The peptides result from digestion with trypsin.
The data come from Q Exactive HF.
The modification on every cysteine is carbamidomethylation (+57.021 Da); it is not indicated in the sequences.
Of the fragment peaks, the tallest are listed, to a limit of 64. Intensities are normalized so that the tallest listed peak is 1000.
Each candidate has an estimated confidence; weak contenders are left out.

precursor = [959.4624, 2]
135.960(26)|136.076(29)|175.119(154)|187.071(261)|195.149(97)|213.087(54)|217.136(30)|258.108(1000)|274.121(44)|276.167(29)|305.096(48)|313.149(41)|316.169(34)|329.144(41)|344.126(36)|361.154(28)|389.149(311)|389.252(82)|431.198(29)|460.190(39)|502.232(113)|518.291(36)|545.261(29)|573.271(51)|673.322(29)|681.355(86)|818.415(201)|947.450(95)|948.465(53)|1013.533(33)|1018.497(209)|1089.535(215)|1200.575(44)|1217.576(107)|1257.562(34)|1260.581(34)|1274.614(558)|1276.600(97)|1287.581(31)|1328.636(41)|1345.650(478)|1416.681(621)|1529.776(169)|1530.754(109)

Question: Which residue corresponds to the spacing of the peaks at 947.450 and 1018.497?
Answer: The gap comes to 71.047. The residue that fits is alanine (A), residue mass 71.037.

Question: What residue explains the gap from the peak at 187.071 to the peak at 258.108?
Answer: gap=71.037; residue=alanine (A); residue mass=71.037

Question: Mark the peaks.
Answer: 175.119 is y1 +R, 276.167 is y2 +T, 389.252 is y3 +I, 518.291 is y4 +E, 681.355 is y5 +Y, 818.415 is y6 +H, 947.450 is y7 +E, 1018.497 is y8 +A, 1089.535 is y9 +A, 1274.614 is y11 +GQ, 1345.650 is y12 +A, 673.322 is y12²⁺, 1416.681 is y13 +A, 1529.776 is y14 +I, 187.071 is b2 +DA, 258.108 is b3 +A, 389.149 is b4 +M, 502.232 is b5 +I, 573.271 is b6 +A, 1200.575 is y10-NH3, 1328.636 is y12-NH3, 361.154 is a4, 274.121 is int. AAM, 316.169 is int. AMI, 136.076 is imm Y

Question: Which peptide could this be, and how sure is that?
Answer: DAAMIAAGQAAEHYEITR
Certainty: almost certain, 99%
Other possibilities: none in contention

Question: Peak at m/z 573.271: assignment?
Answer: The ion b6 accounts for m/z 573.271: the first 6 residues (DAAMIA), charge 1+.

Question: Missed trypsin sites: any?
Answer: None.

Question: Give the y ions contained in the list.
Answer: y1, y2, y3, y4, y5, y6, y7, y8, y9, y11, y12, y13 and y14.

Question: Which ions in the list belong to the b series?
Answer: b2, b3, b4, b5 and b6.